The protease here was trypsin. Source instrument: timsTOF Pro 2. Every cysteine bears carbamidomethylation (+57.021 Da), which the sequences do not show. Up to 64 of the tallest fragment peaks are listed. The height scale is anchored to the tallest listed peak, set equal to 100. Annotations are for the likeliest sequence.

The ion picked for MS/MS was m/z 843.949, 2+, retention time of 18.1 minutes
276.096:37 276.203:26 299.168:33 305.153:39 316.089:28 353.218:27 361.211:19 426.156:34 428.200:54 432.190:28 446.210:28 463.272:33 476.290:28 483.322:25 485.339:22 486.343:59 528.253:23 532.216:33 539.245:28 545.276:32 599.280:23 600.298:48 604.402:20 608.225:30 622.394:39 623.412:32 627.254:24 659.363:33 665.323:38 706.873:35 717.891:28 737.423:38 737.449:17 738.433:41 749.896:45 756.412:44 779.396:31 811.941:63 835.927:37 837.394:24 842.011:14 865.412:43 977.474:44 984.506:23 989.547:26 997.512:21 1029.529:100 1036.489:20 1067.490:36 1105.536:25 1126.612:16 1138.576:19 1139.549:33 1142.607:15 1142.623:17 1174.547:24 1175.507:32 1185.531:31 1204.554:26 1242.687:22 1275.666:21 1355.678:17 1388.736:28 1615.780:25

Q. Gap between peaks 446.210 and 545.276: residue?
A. Measured gap 99.066 versus residue mass 99.068: a match to valine (V).

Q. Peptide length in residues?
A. It contains 14 residues.

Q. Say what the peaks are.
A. 299.168 b3 | 428.200 b4-H2O | 432.190 internal GQM[Oxidation]V | 446.210 b4 | 485.339 y4 | 528.253 b5-NH3 | 545.276 b5 | 622.394 y5 | 737.423 y6 | 749.896 y12-H2O++ | 811.941 parent-CH4SO++ | 1029.529 y8 | 1142.623 y9 | 1185.531 b10-NH3 | 1388.736 y11

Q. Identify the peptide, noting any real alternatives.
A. LGQM[Oxidation]VLEYDHPLKK
How sure: very strong